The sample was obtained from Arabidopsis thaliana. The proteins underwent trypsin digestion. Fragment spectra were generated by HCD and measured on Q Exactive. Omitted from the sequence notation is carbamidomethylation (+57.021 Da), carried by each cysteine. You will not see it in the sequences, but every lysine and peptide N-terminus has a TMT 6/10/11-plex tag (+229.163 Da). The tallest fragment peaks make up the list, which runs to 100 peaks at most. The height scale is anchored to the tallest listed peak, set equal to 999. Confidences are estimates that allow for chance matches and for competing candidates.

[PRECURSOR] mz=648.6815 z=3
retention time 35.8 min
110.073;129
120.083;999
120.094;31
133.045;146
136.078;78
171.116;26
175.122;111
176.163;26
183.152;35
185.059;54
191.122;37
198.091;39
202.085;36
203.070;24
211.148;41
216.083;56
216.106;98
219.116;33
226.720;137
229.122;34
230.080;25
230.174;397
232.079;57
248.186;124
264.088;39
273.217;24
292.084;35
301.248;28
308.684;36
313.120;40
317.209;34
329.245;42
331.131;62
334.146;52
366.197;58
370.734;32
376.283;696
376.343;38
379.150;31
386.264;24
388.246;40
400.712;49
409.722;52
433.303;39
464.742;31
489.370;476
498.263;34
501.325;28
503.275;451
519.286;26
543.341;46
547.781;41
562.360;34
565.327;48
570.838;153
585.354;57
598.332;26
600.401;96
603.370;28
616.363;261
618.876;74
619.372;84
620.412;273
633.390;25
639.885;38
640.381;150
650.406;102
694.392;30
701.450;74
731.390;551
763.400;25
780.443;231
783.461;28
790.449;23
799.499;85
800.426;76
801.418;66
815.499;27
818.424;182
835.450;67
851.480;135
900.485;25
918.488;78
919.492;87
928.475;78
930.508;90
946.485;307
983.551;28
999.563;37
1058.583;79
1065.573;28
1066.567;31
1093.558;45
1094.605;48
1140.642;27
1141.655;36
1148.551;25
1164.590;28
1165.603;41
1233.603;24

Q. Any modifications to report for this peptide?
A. No modifications to list.

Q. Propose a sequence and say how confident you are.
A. SADLDSQFACMLK
Probability correct: 99%
Lower-ranked matches: none

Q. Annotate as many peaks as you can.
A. immonium F = 120.083; y1+ = 376.283; b5+ = 731.390; y2+ = 489.370; b3+ = 503.275; whole tag = 230.174; b7+ = 946.485; y3+ = 620.412; b4+ = 616.363; y4+ = 780.443; b6+ = 818.424; immonium C(cam) = 133.045; y5+ = 851.480; int(SQ) = 216.106; a7+ 13C = 919.492; a7+ = 918.488; b7-H2O+ = 928.475; int(DSQ) = 331.131; int(AC) = 232.079; int(DS-H2O) = 185.059; b8+ = 1093.558; int(DSQ-H2O) = 313.120; b2+ = 388.246; int(CM-CO) = 264.088; int(SQ-H2O) = 198.091; int(FA-CO) = 191.122; int(CM) = 292.084; b1+ = 317.209; int(DL) = 229.122; int(FA) = 219.116; int(FAC) = 379.150; a8+ 13C = 1066.567; a8+ = 1065.573; b9+ = 1164.590; int(DS) = 203.070